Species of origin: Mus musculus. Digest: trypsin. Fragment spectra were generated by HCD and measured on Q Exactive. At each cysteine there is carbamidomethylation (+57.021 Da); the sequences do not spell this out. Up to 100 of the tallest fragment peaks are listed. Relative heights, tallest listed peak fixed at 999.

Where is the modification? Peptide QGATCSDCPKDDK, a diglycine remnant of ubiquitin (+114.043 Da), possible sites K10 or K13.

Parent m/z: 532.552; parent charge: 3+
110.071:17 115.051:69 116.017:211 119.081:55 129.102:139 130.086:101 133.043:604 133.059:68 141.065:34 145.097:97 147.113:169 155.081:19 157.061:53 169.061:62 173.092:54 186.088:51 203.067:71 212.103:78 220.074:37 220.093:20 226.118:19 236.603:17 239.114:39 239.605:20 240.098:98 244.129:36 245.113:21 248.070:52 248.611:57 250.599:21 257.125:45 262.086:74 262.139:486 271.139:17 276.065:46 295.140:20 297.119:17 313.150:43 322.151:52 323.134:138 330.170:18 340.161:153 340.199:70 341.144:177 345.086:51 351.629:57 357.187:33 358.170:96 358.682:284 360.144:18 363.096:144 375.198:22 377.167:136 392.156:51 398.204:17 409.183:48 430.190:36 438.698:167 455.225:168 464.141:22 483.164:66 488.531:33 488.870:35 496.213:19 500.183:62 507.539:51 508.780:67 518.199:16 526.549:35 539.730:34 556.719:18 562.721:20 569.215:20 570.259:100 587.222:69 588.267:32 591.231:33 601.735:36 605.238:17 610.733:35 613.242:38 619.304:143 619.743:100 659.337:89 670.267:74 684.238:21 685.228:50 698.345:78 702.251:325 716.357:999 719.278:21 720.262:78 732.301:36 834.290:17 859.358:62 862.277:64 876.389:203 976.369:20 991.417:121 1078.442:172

K10 carries the modification: QGATCSDCPK[GG]DDK. The ion evidence from y1+ at 147.113, y2+ at 262.139 and y3+ at 377.167 matches a modified K10 and not a modification on K13.

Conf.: 0.99
Peak identities: y1-H2O+ (129.102); y1-NH3+ (130.086); imm(C(cam)) (133.043); int. AT-CO (145.097); y1+ (147.113); int. AT-H2O (155.081); b2-NH3+ (169.061); int. AT (173.092); b2+ (186.088); int. SD (203.067); int. CS-CO (220.074); b3-H2O+ (239.114); b3-NH3+ (240.098); y2-H2O+ (244.129); y2-NH3+ (245.113); int. CS (248.070); b3+ (257.125); int. TC (262.086); y2+ (262.139); int. DC (276.065); b4-H2O+ (340.161); int. PK[GG] (340.199); b4-NH3+ (341.144); int. CSD-H2O (345.086); b4+ (358.170); y5++ (358.682); y3-NH3+ (360.144); int. CSD (363.096); y3+ (377.167); y6++ (438.698); int. PK[GG]D (455.225); int. TCSD (464.141); y7++ (496.213); b5+ (518.199); parent-H2O+++ (526.549); y8++ (539.730); b6-H2O+ (587.222); b10-NH3++ (601.735); b6+ (605.238); y9-H2O++ (610.733); y4+ (619.304); y9++ (619.743); y10++ (670.267); y5-H2O+ (698.345); b7-H2O+ (702.251); y5+ (716.357); b7+ (720.262); y6-NH3+ (859.358); b8-H2O+ (862.277); y6+ (876.389); y7+ (991.417); y8+ (1078.442)